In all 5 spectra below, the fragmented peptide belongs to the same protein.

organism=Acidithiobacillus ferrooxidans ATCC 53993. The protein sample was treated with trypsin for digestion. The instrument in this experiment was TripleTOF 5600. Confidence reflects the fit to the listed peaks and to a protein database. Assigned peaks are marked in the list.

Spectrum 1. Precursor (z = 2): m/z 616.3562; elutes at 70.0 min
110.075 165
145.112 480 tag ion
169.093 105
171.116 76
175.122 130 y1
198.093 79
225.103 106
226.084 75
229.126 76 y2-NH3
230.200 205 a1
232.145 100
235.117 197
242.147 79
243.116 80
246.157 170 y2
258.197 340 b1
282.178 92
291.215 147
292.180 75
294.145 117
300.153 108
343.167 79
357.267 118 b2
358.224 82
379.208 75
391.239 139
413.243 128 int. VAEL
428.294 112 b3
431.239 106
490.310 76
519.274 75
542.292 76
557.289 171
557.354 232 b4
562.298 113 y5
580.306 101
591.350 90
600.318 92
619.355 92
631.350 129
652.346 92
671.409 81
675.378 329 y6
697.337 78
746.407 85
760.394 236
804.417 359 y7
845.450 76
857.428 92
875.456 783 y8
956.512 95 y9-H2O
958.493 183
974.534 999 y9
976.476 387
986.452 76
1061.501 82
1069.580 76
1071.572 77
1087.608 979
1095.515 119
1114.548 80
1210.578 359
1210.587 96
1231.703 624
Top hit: [iTRAQ4plex]-IVAELQSTAR (confidence 0.99)

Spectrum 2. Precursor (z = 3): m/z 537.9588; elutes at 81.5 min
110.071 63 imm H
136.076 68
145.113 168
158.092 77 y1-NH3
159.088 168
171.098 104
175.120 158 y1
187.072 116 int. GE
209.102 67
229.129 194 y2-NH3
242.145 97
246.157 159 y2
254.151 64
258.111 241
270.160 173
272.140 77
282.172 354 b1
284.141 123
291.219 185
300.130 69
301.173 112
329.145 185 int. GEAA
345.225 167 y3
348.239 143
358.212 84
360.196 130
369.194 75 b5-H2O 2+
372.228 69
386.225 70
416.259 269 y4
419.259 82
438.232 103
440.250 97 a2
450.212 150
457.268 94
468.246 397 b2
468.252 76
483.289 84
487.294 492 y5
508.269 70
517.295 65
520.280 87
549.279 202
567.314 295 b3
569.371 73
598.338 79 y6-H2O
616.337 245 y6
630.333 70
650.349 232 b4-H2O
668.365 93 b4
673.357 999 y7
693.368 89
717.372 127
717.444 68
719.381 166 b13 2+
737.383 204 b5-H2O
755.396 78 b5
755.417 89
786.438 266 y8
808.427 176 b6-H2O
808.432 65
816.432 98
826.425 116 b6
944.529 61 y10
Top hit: [iTRAQ4plex]-HWVTSALGEAAVAR (confidence 0.99)

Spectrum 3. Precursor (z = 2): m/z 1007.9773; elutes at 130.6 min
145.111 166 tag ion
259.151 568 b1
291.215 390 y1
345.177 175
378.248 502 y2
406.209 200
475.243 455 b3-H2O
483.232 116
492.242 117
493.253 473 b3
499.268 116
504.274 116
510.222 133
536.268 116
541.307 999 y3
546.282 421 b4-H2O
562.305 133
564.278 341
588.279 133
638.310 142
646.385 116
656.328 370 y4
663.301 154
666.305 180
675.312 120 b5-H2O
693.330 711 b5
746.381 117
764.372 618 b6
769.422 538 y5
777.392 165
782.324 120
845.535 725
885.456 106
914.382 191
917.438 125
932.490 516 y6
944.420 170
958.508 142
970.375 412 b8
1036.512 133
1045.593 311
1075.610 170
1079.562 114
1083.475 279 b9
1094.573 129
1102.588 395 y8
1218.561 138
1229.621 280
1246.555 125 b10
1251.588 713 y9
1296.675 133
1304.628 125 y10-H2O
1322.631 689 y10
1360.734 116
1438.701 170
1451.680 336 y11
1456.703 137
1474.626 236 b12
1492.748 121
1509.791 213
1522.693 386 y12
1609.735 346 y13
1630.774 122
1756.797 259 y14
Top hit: [iTRAQ4plex]-NFSAEAC[Methylthio]GLYLDYSK[iTRAQ4plex] (confidence 0.99)

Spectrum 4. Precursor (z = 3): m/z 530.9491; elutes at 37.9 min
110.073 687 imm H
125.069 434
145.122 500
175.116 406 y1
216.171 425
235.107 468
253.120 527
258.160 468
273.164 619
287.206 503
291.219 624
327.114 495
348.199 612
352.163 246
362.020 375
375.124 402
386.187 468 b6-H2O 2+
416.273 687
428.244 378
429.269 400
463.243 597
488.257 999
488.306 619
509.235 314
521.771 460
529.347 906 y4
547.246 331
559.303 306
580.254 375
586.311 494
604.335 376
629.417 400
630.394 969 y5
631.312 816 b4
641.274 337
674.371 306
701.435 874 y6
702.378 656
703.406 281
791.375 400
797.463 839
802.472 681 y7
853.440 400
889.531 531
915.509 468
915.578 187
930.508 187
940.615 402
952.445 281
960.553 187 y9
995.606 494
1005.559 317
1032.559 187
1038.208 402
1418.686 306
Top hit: [iTRAQ4plex]-HPHDASTATLLQR (confidence 0.99)

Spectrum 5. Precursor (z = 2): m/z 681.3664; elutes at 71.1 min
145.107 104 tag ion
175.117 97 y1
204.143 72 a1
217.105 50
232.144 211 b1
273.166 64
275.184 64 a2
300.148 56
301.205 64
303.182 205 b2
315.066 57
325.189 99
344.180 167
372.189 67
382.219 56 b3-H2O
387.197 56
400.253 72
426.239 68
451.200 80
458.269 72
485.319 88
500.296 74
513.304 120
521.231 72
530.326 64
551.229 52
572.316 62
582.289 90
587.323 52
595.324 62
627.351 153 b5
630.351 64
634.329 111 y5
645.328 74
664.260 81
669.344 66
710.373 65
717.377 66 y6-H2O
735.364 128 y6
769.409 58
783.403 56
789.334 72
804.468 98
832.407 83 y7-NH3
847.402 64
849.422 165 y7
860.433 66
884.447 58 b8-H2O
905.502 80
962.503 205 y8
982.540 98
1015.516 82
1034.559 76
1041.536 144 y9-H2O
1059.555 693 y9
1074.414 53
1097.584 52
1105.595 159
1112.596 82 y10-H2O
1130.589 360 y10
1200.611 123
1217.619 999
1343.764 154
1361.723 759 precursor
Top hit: [iTRAQ4plex]-SAPLNTSSVWR (confidence 0.99)

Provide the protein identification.
Glucose-6-phosphate isomerase (pgi, B7J9B5).

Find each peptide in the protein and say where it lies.
SAPLNTSSVWR (2-12), NFSAEACGLYLDYSK (39-53), HWVTSALGEAAVAR (223-236), IVAELQSTAR (510-519), HPHDASTATLLQR (520-532).

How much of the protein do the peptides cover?
Coverage = 63/539 residues = 12%.